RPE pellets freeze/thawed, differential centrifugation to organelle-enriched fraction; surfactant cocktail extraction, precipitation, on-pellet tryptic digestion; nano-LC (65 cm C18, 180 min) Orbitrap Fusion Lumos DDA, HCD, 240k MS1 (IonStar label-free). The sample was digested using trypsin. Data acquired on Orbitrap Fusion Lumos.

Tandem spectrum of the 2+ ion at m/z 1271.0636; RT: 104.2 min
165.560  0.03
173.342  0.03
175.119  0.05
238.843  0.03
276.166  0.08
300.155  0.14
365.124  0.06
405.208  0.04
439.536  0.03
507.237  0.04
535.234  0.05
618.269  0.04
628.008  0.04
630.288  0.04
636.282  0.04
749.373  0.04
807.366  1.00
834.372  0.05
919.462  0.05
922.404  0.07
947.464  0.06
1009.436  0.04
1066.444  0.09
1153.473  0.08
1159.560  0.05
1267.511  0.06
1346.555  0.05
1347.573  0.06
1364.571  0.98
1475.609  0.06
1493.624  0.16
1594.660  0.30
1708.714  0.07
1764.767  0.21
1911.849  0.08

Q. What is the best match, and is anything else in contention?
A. GELLGC[+57.0215]FGLTEPNSGSDPSSMETR
Est. probability: 99%

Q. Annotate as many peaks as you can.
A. 175.119 is y1, 276.166 is y2, 300.155 is b3, 365.124 is int GC[+57.0215]F, 405.208 is y3, 630.288 is b6, 807.366 is y7, 834.372 is b8, 919.462 is a9, 947.464 is b9, 1009.436 is y9, 1066.444 is y10, 1153.473 is y11, 1267.511 is y12, 1346.555 is y13-H2O, 1364.571 is y13, 1475.609 is y14-H2O, 1493.624 is y14, 1594.660 is y15, 1764.767 is y17, 1911.849 is y18

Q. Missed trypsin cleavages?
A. It has none.